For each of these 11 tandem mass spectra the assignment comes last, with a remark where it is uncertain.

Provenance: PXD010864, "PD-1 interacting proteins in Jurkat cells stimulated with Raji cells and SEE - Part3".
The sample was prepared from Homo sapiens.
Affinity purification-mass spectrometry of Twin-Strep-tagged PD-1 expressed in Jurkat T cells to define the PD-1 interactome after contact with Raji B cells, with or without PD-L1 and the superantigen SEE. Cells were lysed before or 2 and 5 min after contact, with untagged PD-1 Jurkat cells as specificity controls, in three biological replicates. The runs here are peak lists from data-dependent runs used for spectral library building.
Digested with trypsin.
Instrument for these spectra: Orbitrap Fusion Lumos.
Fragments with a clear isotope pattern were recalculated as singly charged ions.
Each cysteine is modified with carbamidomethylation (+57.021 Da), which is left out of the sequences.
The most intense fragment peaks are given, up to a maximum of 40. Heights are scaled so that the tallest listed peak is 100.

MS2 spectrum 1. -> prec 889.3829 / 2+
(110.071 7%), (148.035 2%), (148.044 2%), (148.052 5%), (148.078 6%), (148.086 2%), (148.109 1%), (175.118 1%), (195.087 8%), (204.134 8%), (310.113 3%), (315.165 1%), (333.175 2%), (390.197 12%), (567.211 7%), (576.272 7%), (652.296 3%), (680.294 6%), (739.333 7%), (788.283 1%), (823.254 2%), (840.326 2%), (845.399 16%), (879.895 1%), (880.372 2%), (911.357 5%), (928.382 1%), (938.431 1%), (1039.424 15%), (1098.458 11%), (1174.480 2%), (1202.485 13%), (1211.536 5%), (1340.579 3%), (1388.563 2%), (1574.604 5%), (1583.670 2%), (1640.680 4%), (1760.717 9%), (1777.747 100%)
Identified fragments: 1777.747 -> precursor | 1039.424 -> b_9 | 1202.485 -> b_10 | 390.197 -> y_4 | 1098.458 -> y_9 | 204.134 -> y_2 | 195.087 -> b_2 | 110.071 -> immonium H | 739.333 -> y_6 | 576.272 -> y_5 | 567.211 -> b_5 | 680.294 -> b_6 | 911.357 -> b_8 | 1211.536 -> y_10 | 1574.604 -> b_13 | 1640.680 -> y_14 | 1340.579 -> y_11 | 652.296 -> a_6 | 310.113 -> b_3 | 880.372 -> precursor-H2O^2 | 1583.670 -> y_13 | 1174.480 -> a_10 | 1388.563 -> b_11 | 333.175 -> y_3 | 840.326 -> b_7 | 315.165 -> y_3-H2O | 938.431 -> y_8
First choice: HGDQEICAQYWGEGK
Posterior probability: 99%

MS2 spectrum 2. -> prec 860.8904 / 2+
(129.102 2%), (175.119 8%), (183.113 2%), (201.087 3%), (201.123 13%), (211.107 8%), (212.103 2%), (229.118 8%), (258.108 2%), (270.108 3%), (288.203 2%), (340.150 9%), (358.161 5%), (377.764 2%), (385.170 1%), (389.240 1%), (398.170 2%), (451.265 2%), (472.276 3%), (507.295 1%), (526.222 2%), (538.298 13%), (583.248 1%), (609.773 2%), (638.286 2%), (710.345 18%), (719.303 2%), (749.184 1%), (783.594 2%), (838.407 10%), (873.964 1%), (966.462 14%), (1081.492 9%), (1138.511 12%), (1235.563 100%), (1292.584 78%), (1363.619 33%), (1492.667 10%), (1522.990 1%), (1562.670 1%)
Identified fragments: 1235.563 -> y_11 | 1292.584 -> y_12 | 1363.619 -> y_13 | 710.345 -> y_6 | 966.462 -> y_8 | 201.123 -> a_2 | 538.298 -> y_4 | 1138.511 -> y_10 | 1492.667 -> y_14 | 838.407 -> y_7 | 340.150 -> b_3-H2O | 1081.492 -> y_9 | 229.118 -> b_2 | 211.107 -> b_2-H2O | 175.119 -> y_1 | 358.161 -> b_3 | 201.087 -> int EA | 270.108 -> int PGD | 451.265 -> y_3 | 212.103 -> int GPG | 609.773 -> y_11-NH3^2 | 398.170 -> int PGDQ | 288.203 -> y_2 | 258.108 -> int EAG | 638.286 -> y_12-NH3^2 | 526.222 -> int PGDQQ | 583.248 -> int PGDQQG
First choice: EVEAGPGDQQGDSYLR
Posterior probability: 99%

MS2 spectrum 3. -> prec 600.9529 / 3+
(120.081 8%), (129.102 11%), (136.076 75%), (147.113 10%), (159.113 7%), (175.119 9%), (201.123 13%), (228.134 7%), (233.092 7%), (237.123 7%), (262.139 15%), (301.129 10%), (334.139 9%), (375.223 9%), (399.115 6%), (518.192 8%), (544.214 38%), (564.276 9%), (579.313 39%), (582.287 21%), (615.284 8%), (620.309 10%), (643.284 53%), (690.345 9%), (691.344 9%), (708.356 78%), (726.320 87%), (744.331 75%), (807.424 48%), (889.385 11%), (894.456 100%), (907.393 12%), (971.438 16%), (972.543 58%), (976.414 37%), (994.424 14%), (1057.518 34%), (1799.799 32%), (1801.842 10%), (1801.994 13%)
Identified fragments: 894.456 -> y_8 | 726.320 -> b_7-H2O | 708.356 -> y_6 | 136.076 -> immonium Y | 744.331 -> b_7 | 643.284 -> b_6 | 807.424 -> y_7 | 579.313 -> y_5 | 544.214 -> b_5 | 976.414 -> b_9-H2O | 1057.518 -> y_9 | 262.139 -> y_2 | 994.424 -> b_9 | 201.123 -> int VT | 907.393 -> b_8 | 889.385 -> b_8-H2O | 129.102 -> y_1-H2O | 301.129 -> b_2 | 147.113 -> y_1 | 375.223 -> y_3 | 334.139 -> int EGF | 690.345 -> y_6-H2O | 120.081 -> immonium F | 615.284 -> a_6
First choice: HYAGDVTYSVEGFIDK
Posterior probability: 99%

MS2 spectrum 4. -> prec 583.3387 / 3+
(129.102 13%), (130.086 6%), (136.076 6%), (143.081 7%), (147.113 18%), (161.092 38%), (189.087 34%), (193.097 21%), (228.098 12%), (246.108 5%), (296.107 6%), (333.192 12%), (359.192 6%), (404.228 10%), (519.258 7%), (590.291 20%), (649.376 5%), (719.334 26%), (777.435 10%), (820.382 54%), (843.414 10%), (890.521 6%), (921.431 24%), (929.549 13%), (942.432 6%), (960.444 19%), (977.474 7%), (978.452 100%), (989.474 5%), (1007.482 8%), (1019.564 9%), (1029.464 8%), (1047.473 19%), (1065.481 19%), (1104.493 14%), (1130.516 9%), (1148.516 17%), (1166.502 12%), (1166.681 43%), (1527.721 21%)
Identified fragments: 147.113 -> y_1 | 129.102 -> y_1-H2O | 777.435 -> y_7 | 1019.564 -> y_9 | 130.086 -> y_1-NH3 | 890.521 -> y_8 | 649.376 -> y_6
First choice: IFILLEELQGSMKVK
Posterior probability: 90%

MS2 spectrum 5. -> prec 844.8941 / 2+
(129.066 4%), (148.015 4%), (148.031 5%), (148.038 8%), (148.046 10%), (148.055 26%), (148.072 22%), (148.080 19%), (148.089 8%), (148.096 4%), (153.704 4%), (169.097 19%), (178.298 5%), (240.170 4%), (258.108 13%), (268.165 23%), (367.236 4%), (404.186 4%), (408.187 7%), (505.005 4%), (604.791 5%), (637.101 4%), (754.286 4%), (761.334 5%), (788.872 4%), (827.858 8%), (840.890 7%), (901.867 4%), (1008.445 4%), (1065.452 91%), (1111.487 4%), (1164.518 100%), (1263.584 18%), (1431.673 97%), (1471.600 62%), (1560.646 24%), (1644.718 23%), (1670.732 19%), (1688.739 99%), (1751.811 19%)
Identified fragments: 1164.518 -> y_10 | 1431.673 -> y_13 | 1065.452 -> y_9 | 268.165 -> int PAV | 169.097 -> int PA | 1263.584 -> y_11 | 258.108 -> b_2 | 408.187 -> b_4-H2O | 367.236 -> int PAVV
First choice: EQPAVVGLDSEEMER
Posterior probability: 90%

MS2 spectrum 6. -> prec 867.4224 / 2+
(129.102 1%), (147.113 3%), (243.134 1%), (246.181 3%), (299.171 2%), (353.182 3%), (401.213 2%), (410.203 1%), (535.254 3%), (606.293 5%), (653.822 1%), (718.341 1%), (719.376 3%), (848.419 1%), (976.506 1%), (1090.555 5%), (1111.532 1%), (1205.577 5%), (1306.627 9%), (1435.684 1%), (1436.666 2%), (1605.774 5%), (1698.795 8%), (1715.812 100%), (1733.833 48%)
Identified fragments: 1733.833 -> precursor | 1306.627 -> y_11 | 1205.577 -> y_10 | 1090.555 -> y_9 | 606.293 -> y_5 | 1605.774 -> y_14 | 246.181 -> y_2 | 719.376 -> y_6 | 147.113 -> y_1 | 535.254 -> y_4 | 299.171 -> b_3 | 848.419 -> y_7 | 129.102 -> y_1-H2O | 718.341 -> y_12^2 | 653.822 -> y_11^2 | 1111.532 -> b_10-NH3 | 1435.684 -> y_12 | 976.506 -> y_8 | 410.203 -> b_4-H2O
First choice: QGLETDNKELACEVK
Posterior probability: 99%

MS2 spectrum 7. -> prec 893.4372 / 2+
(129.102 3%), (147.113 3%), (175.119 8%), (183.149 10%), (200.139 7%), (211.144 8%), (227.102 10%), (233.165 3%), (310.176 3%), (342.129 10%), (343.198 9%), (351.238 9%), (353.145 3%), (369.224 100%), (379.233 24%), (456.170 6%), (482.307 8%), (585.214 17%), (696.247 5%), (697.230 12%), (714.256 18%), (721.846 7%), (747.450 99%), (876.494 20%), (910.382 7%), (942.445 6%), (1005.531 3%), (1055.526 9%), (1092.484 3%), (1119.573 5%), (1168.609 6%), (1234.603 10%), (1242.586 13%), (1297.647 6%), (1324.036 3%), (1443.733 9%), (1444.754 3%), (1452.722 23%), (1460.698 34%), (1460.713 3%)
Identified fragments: 369.224 -> y_3 | 747.450 -> y_7 | 1460.698 -> y_13 | 379.233 -> int PPAL | 876.494 -> y_8 | 714.256 -> int PEDNEE | 585.214 -> int PEDNE | 227.102 -> int PE | 183.149 -> int LP-CO | 342.129 -> int PED | 1234.603 -> y_11 | 211.144 -> int LP | 175.119 -> y_1 | 482.307 -> y_4 | 910.382 -> b_8 | 721.846 -> y_13-H2O^2 | 456.170 -> int PEDN | 1119.573 -> y_10 | 1005.531 -> y_9
First choice: [Gln->pyro-Glu]-QTLPEDNEEPPALPPR
Posterior probability: 99%

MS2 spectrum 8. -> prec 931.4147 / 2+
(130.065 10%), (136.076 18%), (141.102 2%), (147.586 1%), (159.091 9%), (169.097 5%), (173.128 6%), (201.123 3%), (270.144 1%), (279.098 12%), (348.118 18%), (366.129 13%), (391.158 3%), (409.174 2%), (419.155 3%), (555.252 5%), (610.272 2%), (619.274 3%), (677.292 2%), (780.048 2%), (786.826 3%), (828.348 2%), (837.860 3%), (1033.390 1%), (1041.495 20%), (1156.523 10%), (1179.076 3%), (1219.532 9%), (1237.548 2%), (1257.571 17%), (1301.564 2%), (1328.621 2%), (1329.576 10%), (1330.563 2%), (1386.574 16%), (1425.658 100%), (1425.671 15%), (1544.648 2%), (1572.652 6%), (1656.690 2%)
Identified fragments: -
First choice: unidentified

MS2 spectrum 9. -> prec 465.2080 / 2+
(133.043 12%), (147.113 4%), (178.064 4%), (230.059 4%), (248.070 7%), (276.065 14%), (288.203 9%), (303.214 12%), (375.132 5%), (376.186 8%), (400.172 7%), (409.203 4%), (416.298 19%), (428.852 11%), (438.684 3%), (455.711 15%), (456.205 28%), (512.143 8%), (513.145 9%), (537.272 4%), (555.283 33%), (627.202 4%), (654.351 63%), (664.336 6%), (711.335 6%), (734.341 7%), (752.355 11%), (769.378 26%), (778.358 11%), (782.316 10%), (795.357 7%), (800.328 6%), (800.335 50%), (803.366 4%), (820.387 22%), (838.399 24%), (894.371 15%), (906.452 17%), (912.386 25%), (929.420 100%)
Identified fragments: -
First choice: none found

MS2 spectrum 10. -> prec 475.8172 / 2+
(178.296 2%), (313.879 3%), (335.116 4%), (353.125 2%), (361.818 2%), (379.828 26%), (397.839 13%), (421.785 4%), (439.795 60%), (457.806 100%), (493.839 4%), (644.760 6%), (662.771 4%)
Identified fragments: -
First choice: not identified

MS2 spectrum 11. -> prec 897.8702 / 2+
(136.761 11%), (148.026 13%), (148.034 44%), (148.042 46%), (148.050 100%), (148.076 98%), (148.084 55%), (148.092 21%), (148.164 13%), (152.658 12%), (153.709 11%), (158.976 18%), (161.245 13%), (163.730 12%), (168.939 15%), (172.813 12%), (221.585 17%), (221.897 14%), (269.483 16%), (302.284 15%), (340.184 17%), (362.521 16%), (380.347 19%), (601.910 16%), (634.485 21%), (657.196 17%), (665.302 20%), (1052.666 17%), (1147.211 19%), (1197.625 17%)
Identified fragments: -
First choice: FQEDEYQDSTFEEK
Posterior probability: 45%
Other contenders: something else (55%)